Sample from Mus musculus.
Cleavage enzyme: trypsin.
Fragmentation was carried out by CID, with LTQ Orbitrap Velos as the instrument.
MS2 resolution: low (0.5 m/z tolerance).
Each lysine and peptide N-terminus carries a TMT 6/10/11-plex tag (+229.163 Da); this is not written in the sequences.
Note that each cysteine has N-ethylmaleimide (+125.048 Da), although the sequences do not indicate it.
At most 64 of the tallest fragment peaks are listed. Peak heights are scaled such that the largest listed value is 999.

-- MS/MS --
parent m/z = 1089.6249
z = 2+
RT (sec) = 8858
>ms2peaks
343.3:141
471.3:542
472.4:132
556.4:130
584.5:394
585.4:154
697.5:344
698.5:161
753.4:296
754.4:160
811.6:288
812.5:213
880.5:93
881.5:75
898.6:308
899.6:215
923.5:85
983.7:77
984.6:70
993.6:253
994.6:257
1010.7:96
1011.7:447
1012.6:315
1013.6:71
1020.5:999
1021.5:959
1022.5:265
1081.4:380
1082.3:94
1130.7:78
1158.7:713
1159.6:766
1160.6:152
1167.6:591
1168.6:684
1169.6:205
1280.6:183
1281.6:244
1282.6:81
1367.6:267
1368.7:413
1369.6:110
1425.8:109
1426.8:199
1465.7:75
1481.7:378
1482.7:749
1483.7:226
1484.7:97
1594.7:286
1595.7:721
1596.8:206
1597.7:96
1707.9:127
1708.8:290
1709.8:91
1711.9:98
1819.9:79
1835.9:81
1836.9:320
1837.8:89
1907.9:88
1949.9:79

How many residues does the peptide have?
A total of 17 residues.

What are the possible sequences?
- LQILNSIFPGIGCPVPR (prob. 99%)

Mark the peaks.
m/z 1020.5: y9
m/z 1158.7: b8
m/z 1167.6: y10
m/z 471.3: b2
m/z 1011.7: b7
m/z 584.5: b3 or y10++
m/z 1081.4: p-NH3++
m/z 1481.7: y13
m/z 697.5: b4
m/z 1012.6: b7 M+1
m/z 898.6: b6
m/z 753.4: y6
m/z 811.6: b5
m/z 1594.7: y14
m/z 1367.6: y12
m/z 994.6: b7-NH3
m/z 993.6: b7-H2O
m/z 899.6: b6 M+1
m/z 1280.6: y11
m/z 698.5: b4 M+1
m/z 754.4: y6 M+1
m/z 343.3: b1
m/z 472.4: b2 M+1
m/z 556.4: a3
m/z 1707.9: y15
m/z 1425.8: b11
m/z 880.5: b6-H2O
m/z 923.5: y8
m/z 1835.9: y16
m/z 1130.7: a8
m/z 983.7: a7
m/z 1465.7: b12-NH3